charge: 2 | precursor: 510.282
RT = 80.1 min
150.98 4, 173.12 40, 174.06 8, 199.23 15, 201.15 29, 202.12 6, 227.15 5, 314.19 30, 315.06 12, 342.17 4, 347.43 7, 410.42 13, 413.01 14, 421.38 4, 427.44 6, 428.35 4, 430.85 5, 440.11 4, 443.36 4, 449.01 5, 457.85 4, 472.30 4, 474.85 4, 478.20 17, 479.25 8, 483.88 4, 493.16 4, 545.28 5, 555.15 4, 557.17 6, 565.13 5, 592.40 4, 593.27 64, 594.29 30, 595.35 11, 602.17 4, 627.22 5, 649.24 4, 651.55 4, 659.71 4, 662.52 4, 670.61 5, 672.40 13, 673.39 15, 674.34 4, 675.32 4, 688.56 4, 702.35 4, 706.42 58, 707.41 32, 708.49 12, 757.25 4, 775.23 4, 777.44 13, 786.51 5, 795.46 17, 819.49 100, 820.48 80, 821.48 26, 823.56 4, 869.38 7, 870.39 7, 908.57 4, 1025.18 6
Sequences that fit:
- SILLDMATR	99%
Modifications: none | Theoretical neutral mass: 1018.5481 Da | Matched intensity: 52% | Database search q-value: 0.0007 | Neutral mass: 1018.549 Da | Residues whose order the peaks leave open: S1-I2, A7-R9
What each peak is: 173.12 a2+; 201.15 b2+; 314.19 b3+; 410.42 y7++; 427.44 b4+; 478.20 y4+; 593.27 y5+; 594.29 y5+ iso1; 673.39 b6+; 674.34 b6+ iso1; 706.42 y6+; 707.41 y6+ iso1; 819.49 y7+

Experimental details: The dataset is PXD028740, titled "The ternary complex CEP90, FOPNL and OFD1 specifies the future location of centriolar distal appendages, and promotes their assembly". Sample source (organism): Homo sapiens. Experimental condition: strain: HEK293 Flp-In T-REx; material: centrosome-nucleus complexes; extract: streptavidin pull-down (BioID). Proteolysis was carried out with trypsin. Mass spectrometer: Orbitrap Fusion. Fragmentation method: CID. The fragment scans are low resolution (about ±0.5 m/z).